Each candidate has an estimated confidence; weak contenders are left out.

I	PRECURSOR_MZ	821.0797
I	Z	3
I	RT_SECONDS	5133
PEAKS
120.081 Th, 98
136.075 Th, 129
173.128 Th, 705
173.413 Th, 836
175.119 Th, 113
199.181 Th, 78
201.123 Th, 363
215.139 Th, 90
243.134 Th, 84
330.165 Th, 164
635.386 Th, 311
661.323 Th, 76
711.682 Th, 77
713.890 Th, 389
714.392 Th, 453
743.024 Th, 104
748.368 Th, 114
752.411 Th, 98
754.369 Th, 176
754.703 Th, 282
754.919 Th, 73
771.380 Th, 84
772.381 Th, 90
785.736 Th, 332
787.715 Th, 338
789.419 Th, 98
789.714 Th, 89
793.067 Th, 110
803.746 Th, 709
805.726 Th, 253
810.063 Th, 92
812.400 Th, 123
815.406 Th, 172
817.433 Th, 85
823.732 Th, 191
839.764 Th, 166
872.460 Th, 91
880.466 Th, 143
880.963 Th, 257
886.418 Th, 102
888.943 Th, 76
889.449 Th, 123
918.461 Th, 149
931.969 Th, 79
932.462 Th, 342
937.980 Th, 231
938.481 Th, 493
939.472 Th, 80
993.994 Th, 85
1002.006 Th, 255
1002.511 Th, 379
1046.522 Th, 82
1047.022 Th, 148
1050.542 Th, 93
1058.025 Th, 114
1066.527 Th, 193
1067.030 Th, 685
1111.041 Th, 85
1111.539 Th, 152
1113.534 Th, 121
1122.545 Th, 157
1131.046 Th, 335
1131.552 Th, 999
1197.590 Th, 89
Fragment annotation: {"175.119": "y1", "661.323": "y5", "789.419": "y6", "918.461": "y7", "880.466": "y14^2+", "937.980": "y15^2+", "1002.006": "y16^2+", "1066.527": "y17^2+", "1131.046": "y18^2+", "754.369": "y18^3+", "201.123": "b2", "330.165": "b3", "772.381": "b13^2+", "1058.025": "y17-NH3^2+", "1122.545": "y18-NH3^2+", "173.128": "a2", "815.406": "prec-NH3^3+", "754.703": "y18^3+ 13C", "880.963": "y14^2+ 13C", "938.481": "y15^2+ 13C", "1002.511": "y16^2+ 13C"}
Ranking: {"SLEEQDQETLRTLEKETQQR": 0.90}
Molecular formula: C100H169N31O41
Calculated monoisotopic mass: 2460.2092 Da
Matched intensity: 36%
Protein: Nestin (NES, P48681)
Residues: 746-765
Taxon: Homo sapiens
Precursor neutral mass: 2460.217 Da

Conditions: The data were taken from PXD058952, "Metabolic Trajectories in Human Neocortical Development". The sample material stems from Homo sapiens. Cleavage enzyme: trypsin. Spectra were recorded on Orbitrap Fusion using HCD fragmentation.